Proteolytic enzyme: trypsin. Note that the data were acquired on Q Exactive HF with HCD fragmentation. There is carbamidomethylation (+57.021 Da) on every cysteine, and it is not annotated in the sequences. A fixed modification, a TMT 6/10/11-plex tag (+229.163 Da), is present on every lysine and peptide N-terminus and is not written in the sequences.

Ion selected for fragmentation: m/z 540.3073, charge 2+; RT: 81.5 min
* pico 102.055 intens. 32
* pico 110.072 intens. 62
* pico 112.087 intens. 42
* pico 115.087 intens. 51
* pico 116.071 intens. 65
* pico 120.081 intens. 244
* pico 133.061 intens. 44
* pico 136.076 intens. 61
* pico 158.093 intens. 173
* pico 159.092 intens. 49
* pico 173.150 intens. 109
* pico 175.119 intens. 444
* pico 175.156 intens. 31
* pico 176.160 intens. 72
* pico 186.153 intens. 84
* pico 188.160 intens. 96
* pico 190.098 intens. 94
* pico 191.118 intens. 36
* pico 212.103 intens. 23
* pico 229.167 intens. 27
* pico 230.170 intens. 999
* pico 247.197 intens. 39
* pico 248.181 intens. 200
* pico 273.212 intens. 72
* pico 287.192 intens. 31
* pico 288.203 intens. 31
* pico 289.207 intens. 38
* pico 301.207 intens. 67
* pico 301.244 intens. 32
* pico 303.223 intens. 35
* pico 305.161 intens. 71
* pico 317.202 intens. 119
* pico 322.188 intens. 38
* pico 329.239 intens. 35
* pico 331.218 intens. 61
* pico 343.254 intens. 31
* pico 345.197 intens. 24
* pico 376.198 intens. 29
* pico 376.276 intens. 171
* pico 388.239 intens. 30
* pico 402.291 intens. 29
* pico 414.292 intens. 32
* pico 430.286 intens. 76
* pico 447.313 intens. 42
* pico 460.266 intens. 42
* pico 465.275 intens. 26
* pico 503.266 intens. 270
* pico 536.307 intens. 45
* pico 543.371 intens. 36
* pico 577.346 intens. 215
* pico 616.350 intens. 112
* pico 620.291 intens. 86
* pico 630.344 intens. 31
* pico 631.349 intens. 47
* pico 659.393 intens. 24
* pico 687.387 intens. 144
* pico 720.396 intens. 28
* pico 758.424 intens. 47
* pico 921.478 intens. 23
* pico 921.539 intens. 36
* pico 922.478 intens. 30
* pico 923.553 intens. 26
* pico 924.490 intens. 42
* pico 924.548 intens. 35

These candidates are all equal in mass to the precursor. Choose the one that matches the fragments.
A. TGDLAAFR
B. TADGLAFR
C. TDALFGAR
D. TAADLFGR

TGDLAAFR, option A. b and y ions with a match: 9 for A, 5 for B, 2 for C and 2 for D.

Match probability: 99%
Explained peaks:
m/z 112.087: imm. R-NH3
m/z 120.081: imm. F
m/z 158.093: y1-NH3
m/z 175.119: y1
m/z 230.170: tag ion
m/z 303.223: a1
m/z 305.161: y2-NH3
m/z 322.188: y2
m/z 331.218: b1
m/z 376.198: y3-NH3
m/z 388.239: b2
m/z 503.266: b3
m/z 577.346: y5
m/z 616.350: b4
m/z 659.393: a5
m/z 687.387: b5
m/z 758.424: b6